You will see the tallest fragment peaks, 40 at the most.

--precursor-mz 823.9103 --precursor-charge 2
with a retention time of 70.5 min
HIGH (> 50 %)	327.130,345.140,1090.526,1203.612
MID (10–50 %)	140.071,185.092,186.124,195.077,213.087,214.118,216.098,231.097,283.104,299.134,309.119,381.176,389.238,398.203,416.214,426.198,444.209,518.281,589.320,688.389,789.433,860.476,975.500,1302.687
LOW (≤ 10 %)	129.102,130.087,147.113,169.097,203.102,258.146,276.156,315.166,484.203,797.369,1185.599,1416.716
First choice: ETNVLDDATVAELEK
P(correct): 99%
Elemental formula: C69H115N17O29; Mass error: +0.8 ppm; Matched intensity: 80%; Cleavages seen: 13 of 14; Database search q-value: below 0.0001; Order taken from the database: E1-T2
Assigned peaks: 147.113 y1; 276.156 y2; 389.238 y3; 518.281 y4; 589.320 y5; 688.389 y6; 789.433 y7; 860.476 y8; 975.500 y9; 1090.526 y10; 1203.612 y11; 1302.687 y12; 1416.716 y13; 231.097 b2; 345.140 b3; 444.209 b4; 129.102 y1-H2O; 130.087 y1-NH3; 258.146 y2-H2O; 1185.599 y11-H2O; 213.087 b2-H2O; 327.130 b3-H2O; 426.198 b4-H2O; 203.102 a2; 416.214 a4; 186.124 int NV-CO; 214.118 int NV; 216.098 int TN; 315.166 int TNV

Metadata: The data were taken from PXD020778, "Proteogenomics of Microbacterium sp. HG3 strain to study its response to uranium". The sample originates from Microbacterium sp. Experimental condition: strain: HG3. Peptides were produced with trypsin as the protease. Instrument: Q Exactive HF.